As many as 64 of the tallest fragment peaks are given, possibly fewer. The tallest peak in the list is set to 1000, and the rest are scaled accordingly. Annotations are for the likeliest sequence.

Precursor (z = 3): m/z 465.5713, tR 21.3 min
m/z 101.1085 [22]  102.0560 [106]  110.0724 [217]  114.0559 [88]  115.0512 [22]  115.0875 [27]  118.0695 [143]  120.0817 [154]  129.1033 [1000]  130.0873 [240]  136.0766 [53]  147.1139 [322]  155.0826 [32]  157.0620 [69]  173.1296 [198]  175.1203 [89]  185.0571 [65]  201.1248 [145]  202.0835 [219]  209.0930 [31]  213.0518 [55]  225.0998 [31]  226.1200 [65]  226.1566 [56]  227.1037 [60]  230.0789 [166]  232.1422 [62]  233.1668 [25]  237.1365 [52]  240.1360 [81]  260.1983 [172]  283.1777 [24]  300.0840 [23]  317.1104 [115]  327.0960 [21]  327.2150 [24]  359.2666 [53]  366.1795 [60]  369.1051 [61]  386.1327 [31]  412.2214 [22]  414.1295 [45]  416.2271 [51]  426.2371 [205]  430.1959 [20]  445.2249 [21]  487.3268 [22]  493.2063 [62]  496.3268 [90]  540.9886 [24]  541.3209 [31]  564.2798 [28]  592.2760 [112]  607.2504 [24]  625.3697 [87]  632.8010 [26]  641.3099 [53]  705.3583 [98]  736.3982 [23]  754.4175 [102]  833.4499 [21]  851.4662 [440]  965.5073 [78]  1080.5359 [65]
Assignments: 147.1139 is y1; 260.1983 is y2; 359.2666 is y3; 496.3268 is y4; 625.3697 is y5; 754.4175 is y6; 851.4662 is y7; 426.2371 is y7²⁺; 965.5073 is y8; 1080.5359 is y9; 641.3099 is y11²⁺; 201.1248 is b2; 430.1959 is b4; 129.1033 is y1-H2O; 130.0873 is y1-NH3; 736.3982 is y6-H2O; 833.4499 is y7-H2O; 632.8010 is y11-NH3²⁺; 173.1296 is a2; 202.0835 is SN internal; 209.0930 is PE-H2O internal; 227.1037 is PE internal; 230.0789 is ND internal; 237.1365 is HV internal; 317.1104 is SND internal; 366.1795 is EHV internal; 493.2063 is PEEH internal; 592.2760 is PEEHV internal; 705.3583 is PEEHVL internal; 101.1085 is immonium K; 102.0560 is immonium E; 110.0724 is immonium H
Peptide candidates:
- ISNDNPEEHVLK [99%]
Modified residues: none; Elemental formula: C59H95N17O22; Explained intensity: 75%; Cleavages seen: 11 of 11; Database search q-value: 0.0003; Protein: Activity-dependent neuroprotector homeobox protein (ADNP, Q9H2P0); Position in protein: 903-914; Protein's organism: Homo sapiens; Measured neutral mass: 1393.692 Da; Residues whose order the peaks leave open: none

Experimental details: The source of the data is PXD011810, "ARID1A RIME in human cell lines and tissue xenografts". Sample species: Homo sapiens. Sample conditions: treatment: BRG1 immunoprecipitation; extract: chromatin-bound proteins (RIME); method: Q Exactive HF, data-dependent MS2, label-free. Digestion: trypsin. Ion dissociation was performed by HCD.